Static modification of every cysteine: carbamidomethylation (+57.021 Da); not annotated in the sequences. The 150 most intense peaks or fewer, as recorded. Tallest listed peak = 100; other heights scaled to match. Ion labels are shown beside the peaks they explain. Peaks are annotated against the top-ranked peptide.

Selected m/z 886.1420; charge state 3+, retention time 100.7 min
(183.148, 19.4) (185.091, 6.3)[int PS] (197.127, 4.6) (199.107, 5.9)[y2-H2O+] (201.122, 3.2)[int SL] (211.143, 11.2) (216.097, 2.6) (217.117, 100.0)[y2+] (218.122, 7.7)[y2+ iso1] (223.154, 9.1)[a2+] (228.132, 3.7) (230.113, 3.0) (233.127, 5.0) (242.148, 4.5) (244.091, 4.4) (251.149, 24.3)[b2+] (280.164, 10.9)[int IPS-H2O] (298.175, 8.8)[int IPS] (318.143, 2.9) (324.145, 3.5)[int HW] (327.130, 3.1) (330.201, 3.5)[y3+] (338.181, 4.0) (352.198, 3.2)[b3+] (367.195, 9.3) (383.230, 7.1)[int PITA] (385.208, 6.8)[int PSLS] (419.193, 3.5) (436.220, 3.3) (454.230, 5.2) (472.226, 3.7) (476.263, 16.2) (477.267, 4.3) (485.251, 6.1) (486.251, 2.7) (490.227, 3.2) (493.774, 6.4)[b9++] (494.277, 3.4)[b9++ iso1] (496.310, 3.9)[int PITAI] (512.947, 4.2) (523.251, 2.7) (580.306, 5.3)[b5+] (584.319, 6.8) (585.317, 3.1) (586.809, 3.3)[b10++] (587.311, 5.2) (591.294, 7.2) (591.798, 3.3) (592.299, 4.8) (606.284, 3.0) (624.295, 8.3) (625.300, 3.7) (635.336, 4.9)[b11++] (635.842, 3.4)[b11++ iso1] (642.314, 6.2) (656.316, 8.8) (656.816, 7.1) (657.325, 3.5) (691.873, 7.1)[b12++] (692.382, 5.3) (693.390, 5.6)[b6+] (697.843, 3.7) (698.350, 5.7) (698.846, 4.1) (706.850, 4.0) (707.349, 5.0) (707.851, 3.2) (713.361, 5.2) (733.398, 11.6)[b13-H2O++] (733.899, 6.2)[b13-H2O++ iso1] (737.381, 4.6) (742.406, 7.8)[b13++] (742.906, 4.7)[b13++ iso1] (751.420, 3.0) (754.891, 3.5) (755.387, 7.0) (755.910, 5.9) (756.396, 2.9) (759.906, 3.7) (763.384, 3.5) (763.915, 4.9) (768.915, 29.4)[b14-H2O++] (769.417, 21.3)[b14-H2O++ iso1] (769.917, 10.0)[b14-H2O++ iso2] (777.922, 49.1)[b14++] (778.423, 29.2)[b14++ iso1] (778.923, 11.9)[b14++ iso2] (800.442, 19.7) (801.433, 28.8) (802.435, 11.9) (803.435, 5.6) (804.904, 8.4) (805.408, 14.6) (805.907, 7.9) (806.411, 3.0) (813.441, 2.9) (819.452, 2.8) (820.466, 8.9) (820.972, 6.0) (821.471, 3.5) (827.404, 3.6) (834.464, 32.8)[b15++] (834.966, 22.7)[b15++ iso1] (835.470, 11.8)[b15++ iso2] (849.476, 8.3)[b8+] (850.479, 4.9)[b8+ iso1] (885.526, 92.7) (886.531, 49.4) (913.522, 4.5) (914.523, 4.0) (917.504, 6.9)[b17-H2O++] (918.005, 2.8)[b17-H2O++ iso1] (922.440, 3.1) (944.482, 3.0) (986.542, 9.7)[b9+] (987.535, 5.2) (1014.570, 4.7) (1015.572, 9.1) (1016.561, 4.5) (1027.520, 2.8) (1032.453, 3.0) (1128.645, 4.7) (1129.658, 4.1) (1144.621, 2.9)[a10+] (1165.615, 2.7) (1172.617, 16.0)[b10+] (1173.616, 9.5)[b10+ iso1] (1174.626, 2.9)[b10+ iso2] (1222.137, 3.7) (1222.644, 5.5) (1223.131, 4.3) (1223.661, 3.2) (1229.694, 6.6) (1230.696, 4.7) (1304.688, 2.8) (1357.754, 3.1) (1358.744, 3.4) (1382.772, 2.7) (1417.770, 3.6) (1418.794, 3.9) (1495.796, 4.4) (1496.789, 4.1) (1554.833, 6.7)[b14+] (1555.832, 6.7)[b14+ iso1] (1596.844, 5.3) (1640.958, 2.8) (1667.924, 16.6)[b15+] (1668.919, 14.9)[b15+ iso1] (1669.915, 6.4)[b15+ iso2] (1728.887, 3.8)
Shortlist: {"HLTEVLGVHWPITAIPSLSSSTLPT": "confident"}
Mods: none | Chemical formula: C122H194N30O36 | Calculated monoisotopic mass: 2655.4272 Da | Mass error: -8.7 ppm | Share of listed intensity explained: 47% | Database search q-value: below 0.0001 | Organism: Nitrospira moscoviensis
Probable co-eluting peptide: IPPYGTALLMTHETLTIPINMIGR, charge 3, m/z 884.81; its peaks: b2+ = 211.143, y4+ = 476.263, y7+ = 800.442, b8+ = 813.441, y8+ = 913.522, y9+ = 1014.570

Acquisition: Organism of origin: Nitrospira moscoviensis. Experimental condition: run type: fraction series; strain: M-1; genome: NZ_CP011801.1; material: cells; medium: NOB mineral salts medium with nitrite; setting: membrane bioreactor, steady state; extract: soluble protein fraction, high pH reversed-phase fractionated; fraction: high pH fraction 8. Enzyme used for proteolysis: trypsin. Note that the instrument was Q Exactive.